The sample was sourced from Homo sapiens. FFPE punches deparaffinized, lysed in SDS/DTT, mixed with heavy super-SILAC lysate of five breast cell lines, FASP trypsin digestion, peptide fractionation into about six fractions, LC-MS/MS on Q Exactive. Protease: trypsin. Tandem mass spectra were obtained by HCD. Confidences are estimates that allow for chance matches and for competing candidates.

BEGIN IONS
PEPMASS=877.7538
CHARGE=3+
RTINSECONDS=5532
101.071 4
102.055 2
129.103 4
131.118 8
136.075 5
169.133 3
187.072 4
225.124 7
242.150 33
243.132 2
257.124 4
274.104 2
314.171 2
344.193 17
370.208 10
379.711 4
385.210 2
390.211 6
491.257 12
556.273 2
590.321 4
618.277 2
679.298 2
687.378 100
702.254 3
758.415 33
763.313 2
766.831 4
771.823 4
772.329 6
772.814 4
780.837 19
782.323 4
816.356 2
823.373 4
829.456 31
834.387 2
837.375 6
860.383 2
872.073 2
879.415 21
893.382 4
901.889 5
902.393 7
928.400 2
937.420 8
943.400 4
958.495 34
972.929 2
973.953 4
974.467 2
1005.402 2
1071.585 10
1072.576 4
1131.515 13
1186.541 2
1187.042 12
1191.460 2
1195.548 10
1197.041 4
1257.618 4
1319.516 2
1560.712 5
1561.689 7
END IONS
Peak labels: 101.07 is imm(Q), 102.06 is imm(E), 187.07 is int GE, 225.12 is b2-NH3, 242.15 is b2, 243.13 is int EI, 257.12 is int QQ, 274.10 is int SGE, 314.17 is int IEA, 344.19 is y7++, 370.21 is b3, 379.71 is y8++, 385.21 is int IEAA, 390.21 is y4, 491.26 is y5, 556.27 is b5, 590.32 is y6, 679.30 is b12-NH3++, 687.38 is y7, 758.42 is y8, 771.82 is b14-H2O++, 772.33 is b14-NH3++, 780.84 is b14++, 829.46 is y9, 837.38 is b15++, 872.07 is prec-NH3+++, 893.38 is b16-NH3++, 901.89 is b16++, 902.39 is b16++ 13C, 937.42 is b17++, 943.40 is b8, 958.50 is y10, 972.93 is b18++, 1071.59 is y11, 1131.52 is y22++, 1186.54 is y23-H2O++, 1187.04 is y23-NH3++, 1195.55 is y23++
Sequence: IQQGEEEEKESSGEIEAAPVTGTGR, 99%
Elemental formula: C107H175N31O46; Precursor mass error: +3.4 ppm; Explained intensity: 80%; Precursor neutral mass: 2630.240 Da